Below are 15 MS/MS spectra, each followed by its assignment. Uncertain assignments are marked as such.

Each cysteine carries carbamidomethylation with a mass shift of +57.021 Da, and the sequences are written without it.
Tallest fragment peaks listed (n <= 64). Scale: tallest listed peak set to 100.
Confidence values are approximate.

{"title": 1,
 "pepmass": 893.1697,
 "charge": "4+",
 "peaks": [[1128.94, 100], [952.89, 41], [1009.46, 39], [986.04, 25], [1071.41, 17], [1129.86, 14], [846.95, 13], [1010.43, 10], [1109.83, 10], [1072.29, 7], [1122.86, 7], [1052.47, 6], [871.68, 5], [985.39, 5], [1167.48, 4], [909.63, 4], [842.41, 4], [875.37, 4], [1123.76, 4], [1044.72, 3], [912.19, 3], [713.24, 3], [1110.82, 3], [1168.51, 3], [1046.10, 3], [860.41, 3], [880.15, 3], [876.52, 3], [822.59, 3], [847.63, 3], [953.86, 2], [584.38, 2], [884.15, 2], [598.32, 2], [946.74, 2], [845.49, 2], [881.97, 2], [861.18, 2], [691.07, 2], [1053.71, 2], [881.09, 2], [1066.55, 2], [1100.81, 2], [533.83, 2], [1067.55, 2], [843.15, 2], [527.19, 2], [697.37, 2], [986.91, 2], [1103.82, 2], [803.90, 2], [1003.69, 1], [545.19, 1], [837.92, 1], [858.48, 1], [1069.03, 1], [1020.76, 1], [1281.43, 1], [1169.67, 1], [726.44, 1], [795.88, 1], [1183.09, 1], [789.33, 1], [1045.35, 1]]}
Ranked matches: {"SVGDGEAVEFDVVEGEKGNEAANVTGPEGAHVQGSK": "highly likely"}
Bonds covered: 6 of 35 | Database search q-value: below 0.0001
Labelled peaks: y34^3+ at 1128.94; y28^3+ at 952.89; y10 at 1009.46; y32^3+ at 1071.41; y10 M+1 at 1010.43; y33^3+ at 1109.83; y12 at 1167.48; y12 M+1 at 1168.51; y12^2+ at 584.38

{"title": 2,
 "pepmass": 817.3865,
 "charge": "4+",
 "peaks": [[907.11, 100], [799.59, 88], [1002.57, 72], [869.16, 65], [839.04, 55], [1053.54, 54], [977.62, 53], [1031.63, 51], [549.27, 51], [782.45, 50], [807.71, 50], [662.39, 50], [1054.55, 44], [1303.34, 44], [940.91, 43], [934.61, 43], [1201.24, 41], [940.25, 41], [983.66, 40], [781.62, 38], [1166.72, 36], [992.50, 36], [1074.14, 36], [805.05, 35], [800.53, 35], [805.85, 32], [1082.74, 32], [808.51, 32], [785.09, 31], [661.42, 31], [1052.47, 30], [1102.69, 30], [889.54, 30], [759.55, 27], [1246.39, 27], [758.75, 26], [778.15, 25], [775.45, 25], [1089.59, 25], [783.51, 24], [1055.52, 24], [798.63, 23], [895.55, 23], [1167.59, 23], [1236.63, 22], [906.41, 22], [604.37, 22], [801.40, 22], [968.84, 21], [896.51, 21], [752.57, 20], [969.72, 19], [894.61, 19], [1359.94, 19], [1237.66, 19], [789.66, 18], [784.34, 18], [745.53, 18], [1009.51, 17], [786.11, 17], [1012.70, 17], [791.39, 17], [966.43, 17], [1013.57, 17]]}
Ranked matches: {"AGLPNEDMEFVQFHPTGIYGAGCLITEGSR": "highly likely"}
Bonds covered: 10 of 29 | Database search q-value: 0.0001
Labelled peaks: y5 at 549.27; y6 at 662.39; b24^2+ at 1303.34; b22^2+ at 1166.72; y9 at 992.50; b19^2+ at 1074.14; b20^2+ at 1102.69; y15^2+ at 778.15; y7 at 775.45; y18^2+ at 968.84; b25^2+ at 1359.94; y27^3+ at 1009.51

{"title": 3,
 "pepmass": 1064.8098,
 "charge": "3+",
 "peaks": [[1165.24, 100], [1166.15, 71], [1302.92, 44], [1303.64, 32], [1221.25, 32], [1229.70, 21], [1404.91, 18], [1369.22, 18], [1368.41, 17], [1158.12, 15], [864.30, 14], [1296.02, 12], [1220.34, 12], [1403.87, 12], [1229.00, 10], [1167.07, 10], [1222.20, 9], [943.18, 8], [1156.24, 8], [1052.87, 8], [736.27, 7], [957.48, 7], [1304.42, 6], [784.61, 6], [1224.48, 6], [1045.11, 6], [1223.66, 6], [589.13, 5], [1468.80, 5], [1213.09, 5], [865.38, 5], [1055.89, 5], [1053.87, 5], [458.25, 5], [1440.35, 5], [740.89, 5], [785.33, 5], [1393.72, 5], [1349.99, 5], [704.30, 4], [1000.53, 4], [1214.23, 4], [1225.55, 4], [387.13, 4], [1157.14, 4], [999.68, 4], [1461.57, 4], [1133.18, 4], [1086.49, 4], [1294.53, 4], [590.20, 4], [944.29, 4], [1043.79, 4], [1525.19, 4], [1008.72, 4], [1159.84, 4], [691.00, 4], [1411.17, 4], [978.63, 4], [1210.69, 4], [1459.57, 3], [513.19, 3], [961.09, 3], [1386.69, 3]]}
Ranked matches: {"CPEAMFQPSFLGMESSGLHETTFNSIM[Oxidation]K": "about even", "CPEAMFQPSFLGMESSGIHETTYNSIMK": "less likely"}
More than one sequence is compatible with the scan.
Labelled peaks (best match): y21^2+ at 1165.24; y23^2+ at 1302.92; y24^2+ at 1368.41; b7 at 864.30; y22-H2O^2+ at 1220.34; y25^2+ at 1403.87; y22^2+ at 1229.00; y17^2+ at 943.18; y21-H2O^2+ at 1156.24; b6 at 736.27; y8 at 957.48; y14^2+ at 784.61; y10 at 1223.66; b5 at 589.13; b7 M+1 at 865.38; b4 at 458.25; y13^2+ at 740.89; b24^2+ at 1349.99; b3 at 387.13; y18^2+ at 999.68; y9 at 1086.49

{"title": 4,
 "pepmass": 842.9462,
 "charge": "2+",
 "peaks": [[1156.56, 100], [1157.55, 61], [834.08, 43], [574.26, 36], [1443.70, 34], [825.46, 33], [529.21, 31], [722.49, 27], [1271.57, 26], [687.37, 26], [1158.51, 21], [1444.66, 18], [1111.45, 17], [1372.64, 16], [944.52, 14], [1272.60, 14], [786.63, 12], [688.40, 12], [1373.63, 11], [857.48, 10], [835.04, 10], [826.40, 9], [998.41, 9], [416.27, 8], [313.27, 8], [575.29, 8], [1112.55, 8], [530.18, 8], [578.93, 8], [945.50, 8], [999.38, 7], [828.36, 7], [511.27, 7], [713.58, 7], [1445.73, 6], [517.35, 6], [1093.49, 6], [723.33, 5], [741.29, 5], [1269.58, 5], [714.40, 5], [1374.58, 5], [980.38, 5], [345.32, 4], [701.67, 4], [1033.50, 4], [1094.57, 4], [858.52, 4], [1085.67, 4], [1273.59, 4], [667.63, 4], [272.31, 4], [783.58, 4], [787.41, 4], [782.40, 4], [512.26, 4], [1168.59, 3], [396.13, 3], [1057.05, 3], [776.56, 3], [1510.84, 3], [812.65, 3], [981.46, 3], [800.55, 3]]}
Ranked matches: {"IQATDPDSGILGTAGIR": "almost certain"}
Bonds covered: 14 of 16 | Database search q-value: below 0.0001
Labelled peaks: y12 at 1156.56; y12 M+1 at 1157.55; parent-H2O^2+ at 834.08; y6 at 574.26; y15 at 1443.70; b5 at 529.21; y15^2+ at 722.49; y13 at 1271.57; y7 at 687.37; y15 M+1 at 1444.66; b11 at 1111.45; y14 at 1372.64; y10 at 944.52; y13 M+1 at 1272.60; y16^2+ at 786.63; y7 M+1 at 688.40; y14 M+1 at 1373.63; y9 at 857.48; b10 at 998.41; y4 at 416.27; b3 at 313.27; y6 M+1 at 575.29; b11 M+1 at 1112.55; b5 M+1 at 530.18; y12^2+ at 578.93; y10 M+1 at 945.50; b10 M+1 at 999.38; b8 at 828.36; b5-H2O at 511.27; y5 at 517.35; b11-H2O at 1093.49; b7 at 741.29; b13 at 1269.58; b10-H2O at 980.38; y3 at 345.32; y9 M+1 at 858.52; y8-H2O at 782.40; b12 at 1168.59; b4-H2O at 396.13; b16 at 1510.84; y8 at 800.55

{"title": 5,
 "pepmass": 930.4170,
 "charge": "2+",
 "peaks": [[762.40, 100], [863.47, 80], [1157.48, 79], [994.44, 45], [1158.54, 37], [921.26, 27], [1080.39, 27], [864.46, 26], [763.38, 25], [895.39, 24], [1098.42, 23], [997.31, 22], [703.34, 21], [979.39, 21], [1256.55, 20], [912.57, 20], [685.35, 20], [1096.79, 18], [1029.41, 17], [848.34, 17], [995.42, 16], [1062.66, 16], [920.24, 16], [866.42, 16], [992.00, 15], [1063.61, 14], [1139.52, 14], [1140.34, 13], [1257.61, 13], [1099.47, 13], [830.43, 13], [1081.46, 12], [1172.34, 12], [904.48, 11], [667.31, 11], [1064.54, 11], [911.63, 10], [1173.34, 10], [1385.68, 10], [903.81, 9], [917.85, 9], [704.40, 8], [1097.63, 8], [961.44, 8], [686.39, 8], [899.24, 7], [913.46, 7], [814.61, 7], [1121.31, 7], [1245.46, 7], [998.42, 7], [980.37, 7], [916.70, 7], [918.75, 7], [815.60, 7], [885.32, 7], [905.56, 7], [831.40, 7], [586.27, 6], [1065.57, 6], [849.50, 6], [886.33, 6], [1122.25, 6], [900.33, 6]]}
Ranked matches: {"GSGSWEVYMTPEDFVR": "highly likely"}
Bonds covered: 6 of 15 | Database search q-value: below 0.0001
Labelled peaks: y6 at 762.40; y7 at 863.47; y9 at 1157.48; y8 at 994.44; y9 M+1 at 1158.54; parent-H2O^2+ at 921.26; b10-H2O at 1080.39; y7 M+1 at 864.46; y6 M+1 at 763.38; b10 at 1098.42; b9 at 997.31; b7 at 703.34; b9-H2O at 979.39; y10 at 1256.55; b7-H2O at 685.35; b8-H2O at 848.34; y8 M+1 at 995.42; b8 at 866.42; y9-H2O at 1139.52; y10 M+1 at 1257.61; b10 M+1 at 1099.47; b10-H2O M+1 at 1081.46; y11 at 1385.68; b7 M+1 at 704.40; b7-H2O M+1 at 686.39; b9 M+1 at 998.42; b6-H2O at 586.27; b8-H2O M+1 at 849.50

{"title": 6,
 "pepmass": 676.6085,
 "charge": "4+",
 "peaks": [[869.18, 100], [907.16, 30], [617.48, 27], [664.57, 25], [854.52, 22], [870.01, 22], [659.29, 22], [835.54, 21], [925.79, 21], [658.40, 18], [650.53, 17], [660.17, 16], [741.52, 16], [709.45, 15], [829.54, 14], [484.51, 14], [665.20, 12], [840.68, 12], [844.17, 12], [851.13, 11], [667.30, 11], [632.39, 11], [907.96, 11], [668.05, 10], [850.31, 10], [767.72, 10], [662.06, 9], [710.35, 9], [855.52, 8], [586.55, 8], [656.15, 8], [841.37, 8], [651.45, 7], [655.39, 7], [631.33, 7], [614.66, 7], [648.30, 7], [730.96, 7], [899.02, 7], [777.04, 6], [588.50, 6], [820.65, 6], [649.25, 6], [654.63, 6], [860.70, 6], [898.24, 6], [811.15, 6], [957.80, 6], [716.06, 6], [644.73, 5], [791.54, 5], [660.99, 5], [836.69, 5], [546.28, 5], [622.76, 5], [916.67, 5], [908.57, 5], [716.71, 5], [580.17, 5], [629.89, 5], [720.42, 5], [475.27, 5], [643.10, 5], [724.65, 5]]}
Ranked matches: {"SLQDIIAILGM[Oxidation]DELSEEDKLTVVR": "highly likely"}
Bonds covered: 5 of 23 | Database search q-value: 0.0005
Labelled peaks: y15^2+ at 869.18; y16^3+ at 617.48; b8 at 854.52; y16^2+ at 925.79; b7 at 741.52; y12^2+ at 709.45; y14^2+ at 840.68; b8 M+1 at 855.52

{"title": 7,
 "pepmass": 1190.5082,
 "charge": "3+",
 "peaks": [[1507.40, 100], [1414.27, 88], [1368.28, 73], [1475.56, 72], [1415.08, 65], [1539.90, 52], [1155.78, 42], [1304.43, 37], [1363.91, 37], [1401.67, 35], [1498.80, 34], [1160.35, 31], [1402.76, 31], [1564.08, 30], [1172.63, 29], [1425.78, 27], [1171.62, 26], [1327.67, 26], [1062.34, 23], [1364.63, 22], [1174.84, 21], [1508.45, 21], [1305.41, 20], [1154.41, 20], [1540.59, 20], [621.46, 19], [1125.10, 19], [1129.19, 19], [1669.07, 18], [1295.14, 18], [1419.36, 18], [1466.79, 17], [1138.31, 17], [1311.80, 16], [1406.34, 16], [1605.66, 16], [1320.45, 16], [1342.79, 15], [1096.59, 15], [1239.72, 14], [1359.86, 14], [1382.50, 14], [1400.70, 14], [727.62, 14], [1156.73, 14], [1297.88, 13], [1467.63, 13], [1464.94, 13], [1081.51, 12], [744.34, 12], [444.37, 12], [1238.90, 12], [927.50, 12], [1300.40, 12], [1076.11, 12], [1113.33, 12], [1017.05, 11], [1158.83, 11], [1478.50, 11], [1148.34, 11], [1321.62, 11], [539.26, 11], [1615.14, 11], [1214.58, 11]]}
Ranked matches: {"DNLTLWTSDM[Oxidation]QGEDSEQRGGEQLQDVEQEES": "highly likely"}
Bonds covered: 13 of 30 | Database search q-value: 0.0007
Labelled peaks: y26^2+ at 1507.40; y25^2+ at 1414.27; b24^2+ at 1368.28; b26^2+ at 1475.56; b27^2+ at 1539.90; b23^2+ at 1304.43; y24^2+ at 1363.91; y27^2+ at 1564.08; b25^2+ at 1425.78; b18^2+ at 1062.34; y5 at 621.46; y20^2+ at 1125.10; b23-H2O^2+ at 1295.14; y23^2+ at 1320.45; y19^2+ at 1096.59; b19-H2O^2+ at 1081.51; b4 at 444.37; b5-H2O at 539.26

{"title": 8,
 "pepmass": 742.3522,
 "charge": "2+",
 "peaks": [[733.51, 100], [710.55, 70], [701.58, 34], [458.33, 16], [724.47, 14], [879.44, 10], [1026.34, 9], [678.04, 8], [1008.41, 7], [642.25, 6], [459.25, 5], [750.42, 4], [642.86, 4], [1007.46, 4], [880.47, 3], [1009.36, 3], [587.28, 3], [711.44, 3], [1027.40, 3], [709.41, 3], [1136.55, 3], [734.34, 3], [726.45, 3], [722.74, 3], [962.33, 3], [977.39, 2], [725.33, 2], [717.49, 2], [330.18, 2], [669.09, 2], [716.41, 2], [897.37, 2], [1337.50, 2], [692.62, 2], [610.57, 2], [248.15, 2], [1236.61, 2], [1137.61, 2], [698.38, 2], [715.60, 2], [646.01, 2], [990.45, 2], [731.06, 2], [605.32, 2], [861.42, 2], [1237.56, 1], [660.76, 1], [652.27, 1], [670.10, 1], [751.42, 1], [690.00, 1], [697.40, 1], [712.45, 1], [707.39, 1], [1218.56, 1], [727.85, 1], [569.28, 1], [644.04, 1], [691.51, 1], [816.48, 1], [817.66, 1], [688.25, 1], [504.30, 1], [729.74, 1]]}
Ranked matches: {"EAM[Oxidation]EKEYEPLTK": "almost certain"}
Bonds covered: 10 of 11 | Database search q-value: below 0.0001
Labelled peaks: parent-H2O^2+ at 733.51; y4 at 458.33; y7 at 879.44; b8 at 1026.34; y11^2+ at 678.04; b8-H2O at 1008.41; y10^2+ at 642.25; y6 at 750.42; y8 at 1007.46; y7 M+1 at 880.47; b8 M+1 at 1027.40; y9 at 1136.55; b3-H2O at 330.18; b6-H2O at 716.41; b7 at 897.37; b11 at 1337.50; y2 at 248.15; b10 at 1236.61; y9 M+1 at 1137.61; b10 M+1 at 1237.56; y6 M+1 at 751.42

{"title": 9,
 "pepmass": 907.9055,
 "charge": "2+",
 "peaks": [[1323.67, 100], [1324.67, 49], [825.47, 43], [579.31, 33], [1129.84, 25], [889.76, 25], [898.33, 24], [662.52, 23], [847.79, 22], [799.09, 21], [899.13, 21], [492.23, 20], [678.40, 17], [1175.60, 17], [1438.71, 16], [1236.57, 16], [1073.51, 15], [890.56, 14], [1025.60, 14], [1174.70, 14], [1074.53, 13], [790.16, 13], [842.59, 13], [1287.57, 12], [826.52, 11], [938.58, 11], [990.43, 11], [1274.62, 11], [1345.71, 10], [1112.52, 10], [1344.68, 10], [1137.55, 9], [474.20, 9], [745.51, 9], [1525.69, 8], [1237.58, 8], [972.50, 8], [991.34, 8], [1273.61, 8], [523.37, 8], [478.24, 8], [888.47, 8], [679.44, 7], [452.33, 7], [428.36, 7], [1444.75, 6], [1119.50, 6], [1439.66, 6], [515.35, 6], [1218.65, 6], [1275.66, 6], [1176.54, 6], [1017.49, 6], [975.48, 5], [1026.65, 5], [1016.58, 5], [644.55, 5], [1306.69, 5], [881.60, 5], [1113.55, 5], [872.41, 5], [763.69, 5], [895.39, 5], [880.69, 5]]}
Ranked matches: {"MSASDPNSSIFVTDTDK": "almost certain"}
Bonds covered: 12 of 16 | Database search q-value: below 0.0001
Labelled peaks: y12 at 1323.67; y12 M+1 at 1324.67; y7 at 825.47; y5 at 579.31; y12^2+ at 662.52; y15^2+ at 799.09; b5 at 492.23; y6 at 678.40; y13 at 1438.71; b12 at 1236.57; y9 at 1025.60; y16^2+ at 842.59; y7 M+1 at 826.52; y8 at 938.58; b10 at 990.43; y10 at 1112.52; b11 at 1137.55; b5-H2O at 474.20; y14 at 1525.69; b12 M+1 at 1237.58; b10-H2O at 972.50; b10 M+1 at 991.34; y4 at 478.24; y6 M+1 at 679.44; b11-H2O at 1119.50; y13 M+1 at 1439.66; b12-H2O at 1218.65; y9 M+1 at 1026.65; y12-NH3 at 1306.69; y10 M+1 at 1113.55

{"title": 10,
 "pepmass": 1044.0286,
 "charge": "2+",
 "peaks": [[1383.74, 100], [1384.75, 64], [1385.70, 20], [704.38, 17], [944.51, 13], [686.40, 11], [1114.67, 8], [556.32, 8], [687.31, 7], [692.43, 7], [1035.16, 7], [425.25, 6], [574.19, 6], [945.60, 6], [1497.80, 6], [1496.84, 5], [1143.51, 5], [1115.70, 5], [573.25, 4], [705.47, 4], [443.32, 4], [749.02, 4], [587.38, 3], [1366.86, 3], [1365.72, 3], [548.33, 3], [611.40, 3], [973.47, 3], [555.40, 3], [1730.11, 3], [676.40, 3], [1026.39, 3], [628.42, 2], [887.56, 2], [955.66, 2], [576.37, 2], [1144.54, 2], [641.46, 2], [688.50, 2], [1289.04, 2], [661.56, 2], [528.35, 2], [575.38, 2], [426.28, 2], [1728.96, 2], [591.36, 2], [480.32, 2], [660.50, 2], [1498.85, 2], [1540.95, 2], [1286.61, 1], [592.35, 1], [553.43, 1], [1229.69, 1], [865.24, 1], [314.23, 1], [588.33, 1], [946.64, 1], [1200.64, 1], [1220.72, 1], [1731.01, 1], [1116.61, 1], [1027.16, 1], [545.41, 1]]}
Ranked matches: {"QMVTMIPGDGIGPEISQSVK": "almost certain"}
Bonds covered: 6 of 19 | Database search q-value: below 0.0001
Labelled peaks: y14 at 1383.74; y14 M+1 at 1384.75; b6 at 704.38; y9 at 944.51; b6-H2O at 686.40; y11 at 1114.67; y14^2+ at 692.43; parent-H2O^2+ at 1035.16; b5-NH3 at 574.19; y15 M+1 at 1497.80; y15 at 1496.84; b11 at 1143.51; y11 M+1 at 1115.70; b5-H2O at 573.25; b6 M+1 at 705.47; y15^2+ at 749.02; y14-NH3 at 1366.86; y14-H2O at 1365.72; y5 at 548.33; b9 at 973.47; a6 at 676.40; y8 at 887.56; b11 M+1 at 1144.54; b5-NH3 M+1 at 575.38; b12 at 1200.64

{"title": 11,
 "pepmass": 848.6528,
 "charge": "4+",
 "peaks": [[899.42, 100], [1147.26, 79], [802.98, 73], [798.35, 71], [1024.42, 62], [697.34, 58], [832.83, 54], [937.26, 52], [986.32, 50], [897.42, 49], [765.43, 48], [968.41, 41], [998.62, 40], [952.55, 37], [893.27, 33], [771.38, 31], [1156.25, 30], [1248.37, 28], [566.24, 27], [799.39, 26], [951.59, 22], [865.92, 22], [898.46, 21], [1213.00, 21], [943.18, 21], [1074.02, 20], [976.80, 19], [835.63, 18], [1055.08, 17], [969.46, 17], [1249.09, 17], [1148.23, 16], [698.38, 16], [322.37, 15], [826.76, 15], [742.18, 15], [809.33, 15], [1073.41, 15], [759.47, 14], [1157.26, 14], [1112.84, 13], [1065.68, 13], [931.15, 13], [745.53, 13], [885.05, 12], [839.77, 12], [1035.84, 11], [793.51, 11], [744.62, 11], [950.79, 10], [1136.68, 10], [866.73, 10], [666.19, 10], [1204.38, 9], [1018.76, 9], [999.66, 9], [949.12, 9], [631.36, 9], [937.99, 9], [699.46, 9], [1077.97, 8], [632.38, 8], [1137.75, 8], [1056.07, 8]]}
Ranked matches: {"EKMDLIDLEDEHIDAEVLDSLAVTMEDFR": "highly likely"}
Bonds covered: 11 of 28 | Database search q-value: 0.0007
Labelled peaks: b24^3+ at 899.42; b20-H2O^2+ at 1147.26; y6 at 798.35; b27^3+ at 1024.42; y5 at 697.34; y7 at 897.42; y8 at 968.41; b17^2+ at 998.62; b20^3+ at 771.38; b20^2+ at 1156.25; b22^2+ at 1248.37; y4 at 566.24; y6 M+1 at 799.39; y7 M+1 at 898.46; b18^2+ at 1055.08; y8 M+1 at 969.46; y5 M+1 at 698.38; b19^2+ at 1112.84; b17^3+ or b11^2+ at 666.19; b16^2+ at 949.12

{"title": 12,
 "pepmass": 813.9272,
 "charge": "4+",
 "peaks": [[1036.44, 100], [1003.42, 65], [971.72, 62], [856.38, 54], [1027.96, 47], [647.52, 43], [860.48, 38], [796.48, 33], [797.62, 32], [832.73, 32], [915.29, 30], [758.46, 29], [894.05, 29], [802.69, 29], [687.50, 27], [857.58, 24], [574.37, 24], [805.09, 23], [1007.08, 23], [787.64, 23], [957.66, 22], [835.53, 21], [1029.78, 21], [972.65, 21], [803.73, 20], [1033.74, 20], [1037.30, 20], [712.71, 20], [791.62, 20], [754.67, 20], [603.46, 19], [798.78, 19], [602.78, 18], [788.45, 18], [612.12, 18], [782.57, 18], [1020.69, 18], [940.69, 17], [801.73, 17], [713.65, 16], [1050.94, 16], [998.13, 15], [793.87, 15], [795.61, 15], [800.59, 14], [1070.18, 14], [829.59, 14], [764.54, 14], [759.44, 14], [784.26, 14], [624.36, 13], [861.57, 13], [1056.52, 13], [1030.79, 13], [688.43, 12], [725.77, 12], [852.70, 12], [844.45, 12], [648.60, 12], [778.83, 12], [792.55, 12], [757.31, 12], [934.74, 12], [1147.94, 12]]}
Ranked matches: {"NPSILVLDEATSALDAESEQIVQAALDNVVK": "almost certain"}
Bonds covered: 11 of 30 | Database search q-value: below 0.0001
Labelled peaks: y18^2+ at 971.72; y17^2+ at 915.29; y7 at 758.46; y6 at 687.50; y5 at 574.37; y19^2+ at 1007.08; y9 at 957.66; b8-NH3 at 835.53; y20^2+ at 1050.94; y8 at 829.59; y7 M+1 at 759.44; b6 at 624.36; y10 at 1056.52; y6 M+1 at 688.43

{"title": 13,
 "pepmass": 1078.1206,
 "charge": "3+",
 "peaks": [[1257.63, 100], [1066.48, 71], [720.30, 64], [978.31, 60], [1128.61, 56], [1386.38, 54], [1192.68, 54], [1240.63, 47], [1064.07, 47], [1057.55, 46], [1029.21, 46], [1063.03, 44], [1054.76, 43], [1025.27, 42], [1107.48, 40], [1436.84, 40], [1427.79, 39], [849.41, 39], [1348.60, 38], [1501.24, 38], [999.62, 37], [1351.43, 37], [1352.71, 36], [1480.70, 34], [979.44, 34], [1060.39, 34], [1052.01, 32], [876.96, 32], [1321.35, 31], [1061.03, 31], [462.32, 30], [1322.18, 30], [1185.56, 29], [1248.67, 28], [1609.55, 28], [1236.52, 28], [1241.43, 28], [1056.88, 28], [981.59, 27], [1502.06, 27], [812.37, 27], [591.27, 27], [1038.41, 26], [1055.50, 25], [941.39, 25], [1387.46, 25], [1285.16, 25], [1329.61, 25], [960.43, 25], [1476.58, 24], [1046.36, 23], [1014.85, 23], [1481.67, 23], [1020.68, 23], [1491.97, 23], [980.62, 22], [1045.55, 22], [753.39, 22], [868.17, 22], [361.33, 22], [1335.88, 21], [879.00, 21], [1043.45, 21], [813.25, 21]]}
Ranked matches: {"ISAGTHVSPMGFYQFEEDEEEEEETEGR": "almost certain"}
Bonds covered: 18 of 27 | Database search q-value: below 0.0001 | Taxon: Magallana gigas
Labelled peaks: y6 at 720.30; y8 at 978.31; b24^2+ at 1386.38; b21^2+ at 1192.68; y20^2+ at 1240.63; y9 at 1107.48; b25^2+ at 1436.84; b25-H2O^2+ at 1427.79; y7 at 849.41; b13 at 1348.60; b26^2+ at 1501.24; y11 at 1351.43; y12 at 1480.70; y8 M+1 at 979.44; b16^2+ at 876.96; b23^2+ at 1321.35; y4 at 462.32; b12 at 1185.56; y13 at 1609.55; y10 at 1236.52; b10 at 981.59; b15^2+ at 812.37; y5 at 591.27; b11 at 1038.41; b17^2+ at 941.39; y8-H2O at 960.43; b14 at 1476.58; y12 M+1 at 1481.67; b8 at 753.39; b16-H2O^2+ at 868.17; y3 at 361.33; y14^2+ at 879.00

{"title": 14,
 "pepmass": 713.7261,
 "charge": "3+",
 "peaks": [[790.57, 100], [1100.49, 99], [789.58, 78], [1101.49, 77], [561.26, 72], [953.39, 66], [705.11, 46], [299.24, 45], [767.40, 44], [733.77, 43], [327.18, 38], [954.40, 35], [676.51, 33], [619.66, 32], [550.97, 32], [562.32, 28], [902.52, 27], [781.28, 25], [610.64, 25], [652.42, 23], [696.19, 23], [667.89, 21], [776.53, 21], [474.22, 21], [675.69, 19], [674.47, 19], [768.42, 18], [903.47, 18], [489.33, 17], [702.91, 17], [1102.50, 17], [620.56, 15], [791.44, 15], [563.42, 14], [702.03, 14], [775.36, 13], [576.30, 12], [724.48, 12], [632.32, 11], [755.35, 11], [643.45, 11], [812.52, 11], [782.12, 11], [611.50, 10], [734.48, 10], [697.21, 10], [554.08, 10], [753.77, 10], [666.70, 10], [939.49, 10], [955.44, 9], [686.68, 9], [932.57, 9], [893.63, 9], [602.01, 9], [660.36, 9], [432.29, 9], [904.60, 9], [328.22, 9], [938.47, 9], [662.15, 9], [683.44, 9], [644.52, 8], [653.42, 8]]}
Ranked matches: {"VYSPHVLNLTLIDLPGMTR": "highly likely"}
Bonds covered: 6 of 18 | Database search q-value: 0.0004
Labelled peaks: y7 at 789.58; y5 at 561.26; b13^2+ at 733.77; b11^2+ at 619.66; y5 M+1 at 562.32; y8 at 902.52; y6 at 674.47; y8 M+1 at 903.47; b17^2+ at 932.57; b6 at 683.44

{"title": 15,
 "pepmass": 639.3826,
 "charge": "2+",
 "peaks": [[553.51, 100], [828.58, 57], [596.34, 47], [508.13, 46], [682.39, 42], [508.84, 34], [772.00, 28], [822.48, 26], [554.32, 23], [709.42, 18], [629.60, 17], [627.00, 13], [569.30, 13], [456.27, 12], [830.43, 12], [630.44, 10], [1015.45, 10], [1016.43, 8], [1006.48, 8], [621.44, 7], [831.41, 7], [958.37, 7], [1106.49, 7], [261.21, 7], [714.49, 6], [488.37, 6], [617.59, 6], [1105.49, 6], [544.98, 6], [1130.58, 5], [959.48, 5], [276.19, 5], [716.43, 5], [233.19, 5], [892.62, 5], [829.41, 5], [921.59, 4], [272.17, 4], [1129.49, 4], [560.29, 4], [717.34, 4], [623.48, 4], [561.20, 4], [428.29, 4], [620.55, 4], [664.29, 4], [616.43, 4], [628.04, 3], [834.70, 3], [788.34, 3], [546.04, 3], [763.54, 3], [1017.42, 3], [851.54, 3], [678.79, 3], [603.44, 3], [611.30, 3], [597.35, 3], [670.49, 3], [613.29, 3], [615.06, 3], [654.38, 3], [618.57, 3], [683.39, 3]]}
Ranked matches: {"GADLVLIPAGVPR": "almost certain"}
Bonds covered: 5 of 12 | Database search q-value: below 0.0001
Labelled peaks: y6 at 596.34; b7 at 682.39; y8 at 822.48; y7 at 709.42; b6 at 569.30; b5 at 456.27; y9 at 921.59; y2 at 272.17; b7-H2O at 664.29; y6 M+1 at 597.35; a7 at 654.38; b7 M+1 at 683.39

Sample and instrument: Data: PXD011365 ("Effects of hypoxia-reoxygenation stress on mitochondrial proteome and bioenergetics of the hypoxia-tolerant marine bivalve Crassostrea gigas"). Sample organism: Magallana gigas. Enzymatic digestion was performed using trypsin. The fragment scans are low resolution (about ±0.5 m/z).